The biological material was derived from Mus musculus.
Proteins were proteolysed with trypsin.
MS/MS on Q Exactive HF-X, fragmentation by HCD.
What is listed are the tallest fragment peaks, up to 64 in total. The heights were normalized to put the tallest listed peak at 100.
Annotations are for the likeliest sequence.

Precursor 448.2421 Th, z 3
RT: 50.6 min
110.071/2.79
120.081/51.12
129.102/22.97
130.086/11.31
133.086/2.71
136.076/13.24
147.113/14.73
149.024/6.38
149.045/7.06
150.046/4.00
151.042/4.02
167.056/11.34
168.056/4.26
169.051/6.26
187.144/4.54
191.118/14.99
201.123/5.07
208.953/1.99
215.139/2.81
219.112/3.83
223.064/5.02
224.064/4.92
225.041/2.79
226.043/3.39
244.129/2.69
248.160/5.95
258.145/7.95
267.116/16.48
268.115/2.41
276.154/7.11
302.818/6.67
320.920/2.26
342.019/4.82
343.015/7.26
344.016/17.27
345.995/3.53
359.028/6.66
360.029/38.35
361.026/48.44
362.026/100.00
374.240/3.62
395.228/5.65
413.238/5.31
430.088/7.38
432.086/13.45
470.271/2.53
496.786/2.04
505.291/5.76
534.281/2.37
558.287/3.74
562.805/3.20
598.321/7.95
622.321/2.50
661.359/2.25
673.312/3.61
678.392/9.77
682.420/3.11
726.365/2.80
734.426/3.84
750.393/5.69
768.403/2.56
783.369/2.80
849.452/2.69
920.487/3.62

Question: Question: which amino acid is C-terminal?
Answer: K = lysine.

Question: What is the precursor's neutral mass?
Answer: 1341.704 Da, obtained as 3 × (m/z − 1.00728).

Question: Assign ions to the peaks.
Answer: 147.113 (y_1 +K), 276.154 (y_2 +E), 505.291 (y_8^2+), 562.805 (y_9^2+ +D), 598.321 (y_10^2+ +A), 219.112 (b_2 +FA), 726.365 (b_6), 534.281 (b_9^2+ +LLD), 129.102 (y_1-H2O), 130.086 (y_1-NH3), 258.145 (y_2-H2O), 191.118 (a_2), 110.071 (imm H), 120.081 (imm F)

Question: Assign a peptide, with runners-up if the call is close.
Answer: FADVRHLLDEK, firm, 99%

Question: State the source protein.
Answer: Nuclear cap-binding protein subunit 3 (Ncbp3, Q8BZR9), residues 458 to 468.

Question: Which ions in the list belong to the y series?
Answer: y1, y2, y8, y9 and y10.

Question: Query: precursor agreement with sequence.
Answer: Against the calculated m/z of 448.2420, the error is +0.3 ppm.

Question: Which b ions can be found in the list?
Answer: b2, b6 and b9.